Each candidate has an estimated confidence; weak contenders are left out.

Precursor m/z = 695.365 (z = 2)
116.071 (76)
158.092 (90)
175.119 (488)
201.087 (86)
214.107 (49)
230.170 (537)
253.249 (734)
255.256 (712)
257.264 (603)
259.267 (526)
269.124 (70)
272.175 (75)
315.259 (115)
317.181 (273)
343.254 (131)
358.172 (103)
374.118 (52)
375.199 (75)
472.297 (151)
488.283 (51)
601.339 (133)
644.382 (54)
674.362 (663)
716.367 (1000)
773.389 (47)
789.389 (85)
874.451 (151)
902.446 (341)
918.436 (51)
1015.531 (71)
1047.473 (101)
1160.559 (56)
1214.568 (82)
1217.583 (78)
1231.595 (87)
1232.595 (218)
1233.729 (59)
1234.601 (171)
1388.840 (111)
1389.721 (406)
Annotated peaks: 175.119 (y1); 375.199 (y3); 488.283 (y4); 674.362 (y5); 789.389 (y6); 918.436 (y7); 1047.473 (y8); 343.254 (b1); 472.297 (b2); 601.339 (b3); 716.367 (b4); 902.446 (b5); 1015.531 (b6); 158.092 (y1-NH3); 358.172 (y3-NH3); 315.259 (a1); 874.451 (a5); 1389.721 (precursor); 201.087 (int. AE); 374.118 (int. EED); 230.170 (whole tag)
Assignment: [TMT6plex]-LEEDWIAER
How sure: 99%
Elemental formula: C59[13C]4H97N14[15N]O20 | Calculated monoisotopic mass: 1388.7139 Da | Explained intensity: 54% | Bonds covered: 7 of 8 | Source protein: Uncharacterized protein (KIW84_044937, A0A9D4XHP6) | Protein positions: 127-135 | Observed mass: 1388.715 Da | Order not fixed by the main ion series: A7-E8

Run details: The sample analysed here came from Lathyrus oleraceus subsp. oleraceus. Experimental condition: material: seed protein isolate. Cleavage enzyme: trypsin. Tandem mass spectra were obtained on Q Exactive.